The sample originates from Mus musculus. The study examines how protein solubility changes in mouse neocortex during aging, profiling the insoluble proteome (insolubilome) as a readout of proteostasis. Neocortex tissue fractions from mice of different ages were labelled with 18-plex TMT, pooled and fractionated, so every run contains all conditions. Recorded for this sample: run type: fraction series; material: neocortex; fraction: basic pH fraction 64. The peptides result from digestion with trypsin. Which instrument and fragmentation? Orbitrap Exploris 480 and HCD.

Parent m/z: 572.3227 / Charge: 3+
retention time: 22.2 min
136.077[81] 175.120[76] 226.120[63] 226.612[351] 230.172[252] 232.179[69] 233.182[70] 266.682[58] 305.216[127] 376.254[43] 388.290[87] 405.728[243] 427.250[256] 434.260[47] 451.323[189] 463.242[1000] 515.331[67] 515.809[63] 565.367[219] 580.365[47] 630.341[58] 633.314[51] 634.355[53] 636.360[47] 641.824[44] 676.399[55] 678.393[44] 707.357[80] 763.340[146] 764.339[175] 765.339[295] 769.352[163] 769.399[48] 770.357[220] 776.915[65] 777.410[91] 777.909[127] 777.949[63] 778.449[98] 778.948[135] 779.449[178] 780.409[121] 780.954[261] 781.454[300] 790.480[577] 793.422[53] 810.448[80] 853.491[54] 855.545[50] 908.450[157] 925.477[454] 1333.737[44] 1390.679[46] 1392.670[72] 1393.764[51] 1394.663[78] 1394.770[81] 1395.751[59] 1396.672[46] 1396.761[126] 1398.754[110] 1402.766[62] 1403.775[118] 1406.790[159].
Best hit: [+304.2071]-ARYDDPQNK[+304.2071] (0.99)
Theoretical neutral mass: 1713.9295 Da
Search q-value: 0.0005
Protein match: Ankyrin repeat domain 34A (Ankrd34a, B2RW11)
Measured neutral mass: 1713.946 Da
Stretches of unproven order: Y3-D4, P6-Q7
Interpreted peaks: 136.08 -> imm(Y), 266.68 -> b2^2, 305.22 -> whole tag, 376.25 -> b1, 405.73 -> b4^2, 451.32 -> y1, 463.24 -> b5^2, 515.33 -> b2-NH3, 565.37 -> y2, 676.40 -> y3-NH3, 678.39 -> b3-NH3, 790.48 -> y4, 793.42 -> b4-NH3, 810.45 -> b4, 908.45 -> b5-NH3, 925.48 -> b5